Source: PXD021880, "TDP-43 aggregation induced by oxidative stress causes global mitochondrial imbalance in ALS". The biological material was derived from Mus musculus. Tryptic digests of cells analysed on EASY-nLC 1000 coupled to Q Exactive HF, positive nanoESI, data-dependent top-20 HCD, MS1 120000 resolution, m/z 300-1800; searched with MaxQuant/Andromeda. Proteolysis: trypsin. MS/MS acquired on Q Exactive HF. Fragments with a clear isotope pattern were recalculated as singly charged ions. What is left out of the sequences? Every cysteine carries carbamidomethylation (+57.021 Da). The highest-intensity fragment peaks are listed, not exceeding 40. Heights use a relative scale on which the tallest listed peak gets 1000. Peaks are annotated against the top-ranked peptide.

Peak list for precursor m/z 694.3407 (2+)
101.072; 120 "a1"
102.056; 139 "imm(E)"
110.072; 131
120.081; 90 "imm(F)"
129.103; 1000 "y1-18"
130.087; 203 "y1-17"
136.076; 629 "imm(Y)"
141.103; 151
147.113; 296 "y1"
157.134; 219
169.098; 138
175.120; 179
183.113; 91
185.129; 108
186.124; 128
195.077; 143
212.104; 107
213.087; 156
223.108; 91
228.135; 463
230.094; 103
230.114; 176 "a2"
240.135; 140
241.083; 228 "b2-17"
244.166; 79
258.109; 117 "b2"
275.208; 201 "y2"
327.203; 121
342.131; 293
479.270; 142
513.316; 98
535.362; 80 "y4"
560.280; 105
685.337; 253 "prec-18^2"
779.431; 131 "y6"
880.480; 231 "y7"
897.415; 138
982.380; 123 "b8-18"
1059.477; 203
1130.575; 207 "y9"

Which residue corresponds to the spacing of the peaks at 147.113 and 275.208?
The residue mass of lysine (K) is 128.095, which matches the gap of 128.095.

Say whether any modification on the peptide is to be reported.
No modifications to list.

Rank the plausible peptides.
#1 QESYTEDFIKK	0.99

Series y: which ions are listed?
y1, y2, y4, y6, y7 and y9.

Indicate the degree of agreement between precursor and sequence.
The expected m/z is 694.3406, making the error +0.1 ppm.

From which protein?
Small ribosomal subunit protein uS9m (Mrps9, Q9D7N3), residues 66 to 76.